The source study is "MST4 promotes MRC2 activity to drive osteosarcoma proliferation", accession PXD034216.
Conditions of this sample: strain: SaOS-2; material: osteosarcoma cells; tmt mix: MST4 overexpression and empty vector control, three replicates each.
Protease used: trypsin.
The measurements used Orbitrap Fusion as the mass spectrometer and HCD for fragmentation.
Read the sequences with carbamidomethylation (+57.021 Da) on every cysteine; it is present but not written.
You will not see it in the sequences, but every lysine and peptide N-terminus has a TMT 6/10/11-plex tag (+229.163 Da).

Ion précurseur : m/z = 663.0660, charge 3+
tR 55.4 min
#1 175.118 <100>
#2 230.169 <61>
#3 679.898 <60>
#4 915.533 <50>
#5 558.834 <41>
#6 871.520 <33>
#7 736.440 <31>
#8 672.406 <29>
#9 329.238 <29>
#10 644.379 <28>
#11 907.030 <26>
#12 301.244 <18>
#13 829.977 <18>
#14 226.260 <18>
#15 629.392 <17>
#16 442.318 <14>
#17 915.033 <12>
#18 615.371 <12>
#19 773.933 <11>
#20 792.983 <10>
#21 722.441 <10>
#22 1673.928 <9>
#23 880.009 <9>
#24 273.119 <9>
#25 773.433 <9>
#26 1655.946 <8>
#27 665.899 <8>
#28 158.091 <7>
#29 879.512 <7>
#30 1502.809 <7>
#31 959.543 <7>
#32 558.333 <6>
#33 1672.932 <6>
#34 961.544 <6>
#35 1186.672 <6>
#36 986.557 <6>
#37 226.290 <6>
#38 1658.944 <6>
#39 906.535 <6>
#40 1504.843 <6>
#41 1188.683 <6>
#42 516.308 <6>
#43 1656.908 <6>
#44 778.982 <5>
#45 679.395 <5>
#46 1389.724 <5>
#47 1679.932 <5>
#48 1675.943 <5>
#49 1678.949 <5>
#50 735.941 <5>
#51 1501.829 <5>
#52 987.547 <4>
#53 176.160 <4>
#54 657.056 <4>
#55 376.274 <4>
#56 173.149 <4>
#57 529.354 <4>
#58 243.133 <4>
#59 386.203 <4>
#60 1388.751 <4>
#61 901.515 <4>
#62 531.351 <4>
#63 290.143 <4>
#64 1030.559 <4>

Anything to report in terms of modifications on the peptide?
No, none to report.

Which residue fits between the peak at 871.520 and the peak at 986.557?
A residue mass of 115.027, that of aspartate (D), matches the observed gap of 115.037.

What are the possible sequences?
  VISDKDLELLLDR [99%]

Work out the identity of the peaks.
158.09 is y(1)-NH3+, 175.12 is y(1)+, 230.17 is whole tag, 243.13 is internal LE, 273.12 is y(2)-NH3+, 290.14 is y(2)+, 301.24 is a(1)+, 329.24 is b(1)+, 386.20 is y(3)-NH3+, 442.32 is b(2)+, 516.31 is y(4)+, 529.35 is b(3)+, 558.83 is b(6)++, 615.37 is b(7)++, 629.39 is y(5)+, 644.38 is b(4)+, 657.06 is parent-H2O+++, 672.41 is y(9)++, 679.90 is b(8)++, 736.44 is b(9)++, 773.43 is y(11)++, 773.93 is y(11)++ M+1, 792.98 is b(10)++, 829.98 is y(12)++, 871.52 is y(7)+, 907.03 is b(12)++, 986.56 is y(8)+, 1658.94 is y(12)+

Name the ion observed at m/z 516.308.
The identity of the m/z 516.308 peak is y(4)+: the last 4 residues (LLDR), charge 1+.

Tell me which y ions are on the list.
y1, y2, y4, y5, y7, y8, y9, y11 and y12.

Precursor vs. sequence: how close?
From the calculated m/z, 663.0662, an error of -0.3 ppm follows.